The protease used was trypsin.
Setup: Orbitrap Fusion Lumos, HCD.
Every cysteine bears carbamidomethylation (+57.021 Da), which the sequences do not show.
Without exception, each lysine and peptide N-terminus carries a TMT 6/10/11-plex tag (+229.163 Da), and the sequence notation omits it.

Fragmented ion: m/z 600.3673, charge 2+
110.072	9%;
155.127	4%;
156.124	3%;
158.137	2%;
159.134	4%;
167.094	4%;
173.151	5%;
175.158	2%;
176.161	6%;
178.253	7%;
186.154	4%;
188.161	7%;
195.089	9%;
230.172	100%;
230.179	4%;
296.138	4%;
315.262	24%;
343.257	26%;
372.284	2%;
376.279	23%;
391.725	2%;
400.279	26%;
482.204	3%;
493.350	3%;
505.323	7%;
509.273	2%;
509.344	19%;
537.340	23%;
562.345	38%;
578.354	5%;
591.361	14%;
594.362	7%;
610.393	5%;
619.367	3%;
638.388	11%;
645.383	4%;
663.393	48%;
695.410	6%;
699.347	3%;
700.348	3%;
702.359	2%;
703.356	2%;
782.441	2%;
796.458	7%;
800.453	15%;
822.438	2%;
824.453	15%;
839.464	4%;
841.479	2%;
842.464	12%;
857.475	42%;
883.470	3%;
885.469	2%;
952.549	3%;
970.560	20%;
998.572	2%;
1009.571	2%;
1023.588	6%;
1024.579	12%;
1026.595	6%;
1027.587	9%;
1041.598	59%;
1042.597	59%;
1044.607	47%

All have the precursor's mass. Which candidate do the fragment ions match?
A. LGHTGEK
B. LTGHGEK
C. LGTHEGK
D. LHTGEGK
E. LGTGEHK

LGHTGEK, choice A.

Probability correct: 99%
Matched peaks: 110.072 [imm H]; 167.094 [int(GH-28)]; 195.089 [int(GH)]; 230.172 [whole tag]; 296.138 [int(GHT)]; 315.262 [a1]; 343.257 [b1]; 372.284 [a2]; 376.279 [y1]; 391.725 [y5-18(2+)]; 400.279 [b2]; 505.323 [y2]; 509.344 [a3]; 537.340 [b3]; 562.345 [y3]; 591.361 [p-18(2+)]; 610.393 [a4]; 638.388 [b4]; 645.383 [y4-18]; 663.393 [y4]; 695.410 [b5]; 782.441 [y5-18]; 796.458 [a6]; 800.453 [y5]; 824.453 [b6]; 839.464 [y6-18]; 857.475 [y6]